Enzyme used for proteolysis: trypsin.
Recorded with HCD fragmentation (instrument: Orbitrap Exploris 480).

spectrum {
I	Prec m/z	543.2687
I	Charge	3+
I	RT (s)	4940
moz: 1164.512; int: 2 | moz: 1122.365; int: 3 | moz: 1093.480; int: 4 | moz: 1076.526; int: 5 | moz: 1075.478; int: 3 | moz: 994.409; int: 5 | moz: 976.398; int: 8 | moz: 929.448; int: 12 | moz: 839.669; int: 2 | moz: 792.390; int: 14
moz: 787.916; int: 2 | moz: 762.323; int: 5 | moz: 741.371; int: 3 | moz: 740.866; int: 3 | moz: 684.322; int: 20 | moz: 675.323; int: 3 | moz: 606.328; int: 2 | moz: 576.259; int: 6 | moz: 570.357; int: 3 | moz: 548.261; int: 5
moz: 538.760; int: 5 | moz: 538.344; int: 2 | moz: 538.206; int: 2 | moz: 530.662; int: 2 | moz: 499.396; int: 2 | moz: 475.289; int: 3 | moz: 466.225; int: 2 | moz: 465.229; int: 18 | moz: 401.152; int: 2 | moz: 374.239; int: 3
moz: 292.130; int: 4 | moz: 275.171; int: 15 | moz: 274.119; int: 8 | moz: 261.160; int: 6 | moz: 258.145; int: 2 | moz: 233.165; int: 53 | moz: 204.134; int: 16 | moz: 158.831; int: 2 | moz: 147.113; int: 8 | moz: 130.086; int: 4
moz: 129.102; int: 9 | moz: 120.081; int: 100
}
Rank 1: FIGSFFHGEMTVAGK
Probability: 0.99
PTMs: none
Theoretical neutral mass: 1626.7864 Da
Mass error: -1.3 ppm
Cleavages seen: 11 of 14
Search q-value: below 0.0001
Measured neutral mass: 1626.784 Da
Order not shown by the fragments: G3-F5, G8-E9
Matched peaks: 120.081 = imm F; 233.165 = a2; 684.322 = y13++; 465.229 = y9++; 204.134 = y2; 275.171 = y3; 792.390 = y8; 929.448 = y9; 129.102 = y1-H2O; 274.119 = int. GSF-H2O; 147.113 = y1; 261.160 = b2; 1076.526 = y10; 538.760 = y10++; 292.130 = int. GSF; 130.086 = y1-NH3; 741.371 = y14++ M+1; 740.866 = y14++; 475.289 = y5; 374.239 = y4; 675.323 = y13-H2O++; 606.328 = y6; 258.145 = y3-NH3